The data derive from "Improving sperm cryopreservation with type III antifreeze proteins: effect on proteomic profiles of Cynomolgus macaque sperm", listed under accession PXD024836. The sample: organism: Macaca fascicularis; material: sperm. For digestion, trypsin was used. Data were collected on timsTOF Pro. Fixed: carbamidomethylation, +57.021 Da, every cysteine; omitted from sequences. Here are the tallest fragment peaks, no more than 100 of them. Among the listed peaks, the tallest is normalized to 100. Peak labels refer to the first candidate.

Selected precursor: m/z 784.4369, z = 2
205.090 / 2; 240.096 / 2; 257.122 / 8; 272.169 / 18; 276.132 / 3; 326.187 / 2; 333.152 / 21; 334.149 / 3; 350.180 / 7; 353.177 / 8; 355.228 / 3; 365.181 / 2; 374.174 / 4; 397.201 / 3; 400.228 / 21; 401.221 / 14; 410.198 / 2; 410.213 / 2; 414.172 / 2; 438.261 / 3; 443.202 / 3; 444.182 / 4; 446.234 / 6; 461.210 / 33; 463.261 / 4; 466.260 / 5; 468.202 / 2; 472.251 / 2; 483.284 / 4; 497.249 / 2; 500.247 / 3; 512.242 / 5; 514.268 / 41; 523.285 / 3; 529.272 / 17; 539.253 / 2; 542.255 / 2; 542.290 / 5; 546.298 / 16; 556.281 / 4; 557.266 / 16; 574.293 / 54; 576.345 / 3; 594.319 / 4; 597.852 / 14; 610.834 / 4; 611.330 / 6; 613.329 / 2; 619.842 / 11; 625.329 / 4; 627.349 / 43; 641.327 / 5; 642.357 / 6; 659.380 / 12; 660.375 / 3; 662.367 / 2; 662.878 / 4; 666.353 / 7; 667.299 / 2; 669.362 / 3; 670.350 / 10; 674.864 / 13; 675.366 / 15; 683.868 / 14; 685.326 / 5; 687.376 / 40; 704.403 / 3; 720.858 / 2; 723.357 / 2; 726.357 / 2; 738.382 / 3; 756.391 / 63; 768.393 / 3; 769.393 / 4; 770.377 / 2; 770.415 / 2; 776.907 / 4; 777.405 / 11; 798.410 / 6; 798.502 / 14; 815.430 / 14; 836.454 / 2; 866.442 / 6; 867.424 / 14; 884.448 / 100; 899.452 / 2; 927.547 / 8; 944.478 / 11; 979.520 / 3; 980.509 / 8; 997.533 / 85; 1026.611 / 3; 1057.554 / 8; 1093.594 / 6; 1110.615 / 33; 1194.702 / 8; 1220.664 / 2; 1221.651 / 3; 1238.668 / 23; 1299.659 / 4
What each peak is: 798.50 -> y(7), 927.55 -> y(8) +E, 1026.61 -> y(9) +V, 1194.70 -> y(11) +PA, 597.85 -> y(11)²⁺, 662.37 -> y(12)²⁺ +E, 374.17 -> b(3) +LME, 542.26 -> b(5) +PA, 641.33 -> b(6) +V, 770.38 -> b(7) +E, 867.42 -> b(8) +P, 980.51 -> b(9) +L, 514.27 -> a(5)
Candidates, best first:
- LMEPAVEPLTQVLK (0.60)
Observed mass: 1566.859 Da